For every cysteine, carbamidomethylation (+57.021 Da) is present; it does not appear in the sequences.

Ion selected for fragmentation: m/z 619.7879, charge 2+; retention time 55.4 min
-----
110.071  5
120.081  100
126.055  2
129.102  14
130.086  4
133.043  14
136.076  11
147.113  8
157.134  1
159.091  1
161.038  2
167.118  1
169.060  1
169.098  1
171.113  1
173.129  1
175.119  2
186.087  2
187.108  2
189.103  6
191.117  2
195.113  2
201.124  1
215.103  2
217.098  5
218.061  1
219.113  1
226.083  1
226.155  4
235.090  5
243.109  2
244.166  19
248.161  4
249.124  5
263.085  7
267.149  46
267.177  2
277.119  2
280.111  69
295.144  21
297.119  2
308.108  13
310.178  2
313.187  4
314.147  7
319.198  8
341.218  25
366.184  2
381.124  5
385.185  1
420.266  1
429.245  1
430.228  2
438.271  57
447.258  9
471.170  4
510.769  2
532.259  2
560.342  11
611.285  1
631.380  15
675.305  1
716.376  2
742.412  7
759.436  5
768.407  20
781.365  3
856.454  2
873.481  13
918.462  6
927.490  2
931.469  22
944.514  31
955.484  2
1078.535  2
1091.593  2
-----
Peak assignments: 120.081 = immonium F, 280.111 = a2, 438.271 = y4, 341.218 = y3, 931.469 = y8, 768.407 = y7, 244.166 = y2, 133.043 = a1, 129.102 = y1-H2O, 308.108 = b2, 136.076 = immonium Y, 147.113 = y1, 381.124 = internal-YGC, 471.170 = b3, 130.086 = y1-NH3, 226.155 = y2-H2O, 195.113 = internal-PP, 1078.535 = y9, 218.061 = internal-GC, 167.118 = internal-PP-CO
Peptide candidates:
#1 CFYGCLPPPK (99%)
Elemental formula: C57H83N13O14S2
Precursor mass error: -0.9 ppm
Explained intensity: 58%
Cleavages seen: 7 of 9
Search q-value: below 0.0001
Protein's organism: Solanum lycopersicum
Neutral mass: 1237.561 Da
Residues whose order the peaks leave open: G4-L6
Another precursor seems to contribute: FFANQALQATK, charge 2, m/z 619.83; its peaks: 248.161 = y2, 295.144 = b2, 319.198 = y3, 366.184 = b3, 447.258 = y4, 560.342 = y5, 631.380 = y6, 759.436 = y7, 873.481 = y8, 944.514 = y9

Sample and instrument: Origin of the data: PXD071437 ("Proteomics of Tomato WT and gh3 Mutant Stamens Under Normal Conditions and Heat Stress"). Sample origin: Solanum lycopersicum. Sample details: strain: Micro-Tom; material: stamens from 10 mm floral buds. Digestion was done with trypsin. Acquisition was done on Q Exactive.